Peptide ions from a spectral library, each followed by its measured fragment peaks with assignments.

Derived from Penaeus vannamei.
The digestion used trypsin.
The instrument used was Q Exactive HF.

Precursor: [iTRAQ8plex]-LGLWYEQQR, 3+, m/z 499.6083
909.418, 18.2 y6
774.472, 6.0 b4
746.481, 3.9 a4
723.341, 54.8 y5
605.383, 4.0
588.394, 43.8 b3
561.389, 6.4
560.399, 21.9 a3
560.277, 37.7 y4
543.257, 4.3 y4-17
542.264, 6.3 y4-18
475.311, 72.3 b2
431.235, 23.3 y3
418.290, 26.2 b1
414.210, 5.6 y3-17
396.196, 3.6
390.293, 4.1 a1
387.737, 4.6
365.095, 3.9
322.154, 6.1
305.205, 9.5
305.127, 4.4
303.173, 5.5 y2
293.112, 3.6 YE internal
286.150, 7.6 y2-17
265.119, 5.3
240.096, 4.7
221.194, 4.9
203.183, 3.9
187.086, 12.1
175.119, 15.6 y1
174.131, 3.5
170.060, 9.8
159.091, 100.0 immonium W
153.106, 5.8
147.109, 9.0
141.092, 8.3
136.075, 41.3 immonium Y
132.080, 9.8
130.065, 10.4
Conf.: 99%